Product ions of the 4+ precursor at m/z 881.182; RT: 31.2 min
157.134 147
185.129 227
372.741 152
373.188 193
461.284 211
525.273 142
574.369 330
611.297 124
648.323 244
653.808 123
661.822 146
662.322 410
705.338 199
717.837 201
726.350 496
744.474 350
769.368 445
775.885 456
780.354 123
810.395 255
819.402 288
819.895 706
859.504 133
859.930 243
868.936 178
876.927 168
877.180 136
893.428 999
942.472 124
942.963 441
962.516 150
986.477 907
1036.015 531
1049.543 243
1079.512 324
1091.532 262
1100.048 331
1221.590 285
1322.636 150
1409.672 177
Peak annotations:
ion	m/z
y4	461.284
y5 +L	574.369
y7 +GI	744.474
y7^2	372.741
y8 +D	859.504
y9 +C	962.516
y10 +S	1049.543
y10^2	525.273
y12 +GD	1221.590
y12^2	611.297
y13 +T	1322.636
y13^2	661.822
y14 +S	1409.672
y14^2	705.338
y16^2 +GA	769.368
y17^2 +T	819.895
y18^2 +F	893.428
y19^2 +V	942.963
y20^2 +S	986.477
y21^2 +V	1036.015
y22^2 +Q	1100.048
b2 +IA	185.129
b7	780.354
b10 +KGN	1079.512
b12^2 +PF	662.322
b13^2 +Q	726.350
b14^2 +V	775.885
b15^2 +S	819.402
b16^2 +V	868.936
b17^2 +F	942.472
b12-17^2	653.808
b13-17^2	717.837
b15-18^2	810.395
b16-18^2	859.930
b21-18^2	1091.532
a2	157.134
p-17^4	876.927
internal-PFQ	373.188
p-17^4 13C	877.180
Peptide call: IAEAEHEKGNPFQVSVFTGASTGDSCDGILSRAK (confidence 0.99)
Formula: C150H237N43O53S; Share of listed intensity explained: 98%; From protein: Succinate CoA transferase (Amuc_0206, B2UMA1); Residues: 42-75; Protein's organism: Akkermansia muciniphila; Neutral mass: 3520.699 Da; Order taken from the database: I1-A2, E3-E7, K8-N10, P11-F12, G19-A20, G23-D24, G28-I29, S31-K34

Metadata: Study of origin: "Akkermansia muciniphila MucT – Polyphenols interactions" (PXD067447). Sample: Akkermansia muciniphila ATCC BAA-835. Sample details: strain: MucT (ATCC BAA-835); material: cells; medium: basal medium; treatment: vehicle control; time: 12 h. Enzymatic digestion was performed using trypsin. Acquisition details: instrument Orbitrap Exploris 480, fragmentation HCD.